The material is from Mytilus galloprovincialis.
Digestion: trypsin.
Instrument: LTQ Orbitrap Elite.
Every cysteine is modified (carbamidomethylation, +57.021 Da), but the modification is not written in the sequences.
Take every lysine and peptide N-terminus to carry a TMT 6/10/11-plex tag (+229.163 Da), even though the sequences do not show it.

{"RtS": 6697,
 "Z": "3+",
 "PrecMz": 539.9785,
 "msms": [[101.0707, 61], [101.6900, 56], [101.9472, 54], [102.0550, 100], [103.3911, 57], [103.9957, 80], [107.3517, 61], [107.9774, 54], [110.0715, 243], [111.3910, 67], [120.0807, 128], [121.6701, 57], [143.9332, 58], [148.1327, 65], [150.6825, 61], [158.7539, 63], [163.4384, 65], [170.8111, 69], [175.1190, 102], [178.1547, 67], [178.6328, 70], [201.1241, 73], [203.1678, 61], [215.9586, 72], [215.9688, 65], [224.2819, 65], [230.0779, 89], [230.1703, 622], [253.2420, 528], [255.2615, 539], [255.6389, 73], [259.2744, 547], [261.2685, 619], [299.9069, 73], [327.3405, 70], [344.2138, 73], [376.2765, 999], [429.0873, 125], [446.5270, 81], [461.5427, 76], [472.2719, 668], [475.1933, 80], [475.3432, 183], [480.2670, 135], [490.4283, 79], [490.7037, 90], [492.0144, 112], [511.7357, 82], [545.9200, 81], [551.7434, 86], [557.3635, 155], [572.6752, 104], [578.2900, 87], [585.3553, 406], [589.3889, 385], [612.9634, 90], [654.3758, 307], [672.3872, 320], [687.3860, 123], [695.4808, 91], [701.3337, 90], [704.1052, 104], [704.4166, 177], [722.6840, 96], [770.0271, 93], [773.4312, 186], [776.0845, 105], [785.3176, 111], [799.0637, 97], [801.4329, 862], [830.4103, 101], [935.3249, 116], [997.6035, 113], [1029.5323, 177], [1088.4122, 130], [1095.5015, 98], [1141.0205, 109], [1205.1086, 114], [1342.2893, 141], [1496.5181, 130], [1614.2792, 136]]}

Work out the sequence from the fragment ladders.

Neutral mass 1616.914 Da (precursor m/z 539.9785, 3+).

Here is the y series, read from the C-terminus and starting from water plus a proton (19.018):
y1 376.2765: +357.2587 = K(+229.16)
y2 475.3432: +99.0667 = V
y3 589.3889: +114.0457 = N
y4 704.4166: +115.0277 = D
Subtracting the last y ion from MH+: 913.50 = a gap (residues unknown)

b ions in order from the N-terminus, measured from a proton (1.007):
b1 344.2138: +343.2065 = N with the terminal +229.16
b2 472.2719: +128.0581 = Q
b3 585.3553: +113.0834 = L/I
b4 672.3872: +87.0319 = S
b5 801.4329: +129.0457 = E
b7 1029.5323: +228.0994 = a gap (could be D + L/I, or E + V, or M + P, or N + N, in either order)
Spacing between the final b ion and MH+ minus water: 570.38 = a gap (residues unknown)

Across the two ladders, b 801.4329 to the complement of y 704.4166: 113.08 = L/I

The peptide NQLSELDNVK is the match, with a theoretical mass of 1616.914 Da. The ladders do not distinguish L from I.

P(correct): 99%
Labelled peaks: y1 (376.2765), y2 (475.3432), y3 (589.3889), y4 (704.4166), b1 (344.2138), b2 (472.2719), b3 (585.3553), b4 (672.3872), b5 (801.4329), b7 (1029.5323), y4-NH3 (687.3860), b4-H2O (654.3758), a3 (557.3635), a5 (773.4312), immonium Q (101.0707), immonium E (102.0550), intact tag (230.1703)